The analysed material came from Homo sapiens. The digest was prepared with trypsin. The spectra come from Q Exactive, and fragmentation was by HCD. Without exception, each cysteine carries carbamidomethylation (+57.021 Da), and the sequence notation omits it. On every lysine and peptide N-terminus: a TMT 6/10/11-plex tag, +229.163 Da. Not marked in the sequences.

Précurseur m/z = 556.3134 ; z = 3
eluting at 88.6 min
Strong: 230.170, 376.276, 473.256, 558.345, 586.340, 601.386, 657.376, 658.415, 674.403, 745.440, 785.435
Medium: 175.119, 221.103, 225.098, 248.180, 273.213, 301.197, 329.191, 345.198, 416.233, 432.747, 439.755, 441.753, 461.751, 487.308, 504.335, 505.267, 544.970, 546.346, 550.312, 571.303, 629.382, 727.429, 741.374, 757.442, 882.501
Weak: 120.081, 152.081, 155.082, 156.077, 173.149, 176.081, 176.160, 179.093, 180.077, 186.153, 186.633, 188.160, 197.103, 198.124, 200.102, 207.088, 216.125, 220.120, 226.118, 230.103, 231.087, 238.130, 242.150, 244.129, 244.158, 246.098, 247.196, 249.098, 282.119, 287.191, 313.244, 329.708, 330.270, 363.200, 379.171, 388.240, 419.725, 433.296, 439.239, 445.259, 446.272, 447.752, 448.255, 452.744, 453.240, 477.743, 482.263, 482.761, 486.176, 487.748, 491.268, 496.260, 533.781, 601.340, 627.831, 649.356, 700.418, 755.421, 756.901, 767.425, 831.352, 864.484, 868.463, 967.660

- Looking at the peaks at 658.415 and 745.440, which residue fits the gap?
  Measured gap 87.025 versus residue mass 87.032: a match to serine (S).

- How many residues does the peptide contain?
  12 residues.

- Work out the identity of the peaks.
  376.276 → y1 +K
504.335 → y2 +Q
601.386 → y3 +P
301.197 → y3++
658.415 → y4 +G
329.708 → y4++
745.440 → y5 +S
882.501 → y6 +H
441.753 → y6++
345.198 → b1 +D
416.233 → b2 +A
473.256 → b3 +G
586.340 → b4 +L
657.376 → b5 +A
785.435 → b6 +Q
461.751 → b7++ +H
505.267 → b8++ +S
533.781 → b9++ +G
487.308 → y2-NH3
244.158 → y2-NH3++
727.429 → y5-H2O
864.484 → y6-H2O
432.747 → y6-H2O++
767.425 → b6-H2O
452.744 → b7-H2O++
453.240 → b7-NH3++
496.260 → b8-H2O++
388.240 → a2
445.259 → a3
558.345 → a4
629.382 → a5
757.442 → a6
550.312 → precursor-H2O+++
155.082 → GP internal
197.103 → HS-CO internal
198.124 → PQ-CO internal
200.102 → AQ internal
207.088 → HS-H2O internal
225.098 → HS internal
226.118 → PQ internal
242.150 → AGL internal
282.119 → HSG internal
379.171 → HSGP internal
230.170 → intact tag

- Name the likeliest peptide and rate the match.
  DAGLAQHSGPQK - very high

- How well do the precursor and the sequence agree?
  Since the calculated m/z is 556.3141, the error works out to -1.2 ppm.

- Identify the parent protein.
  FYVE, RhoGEF and PH domain-containing protein 3 (FGD3, Q5JSP0), residues 146 to 157.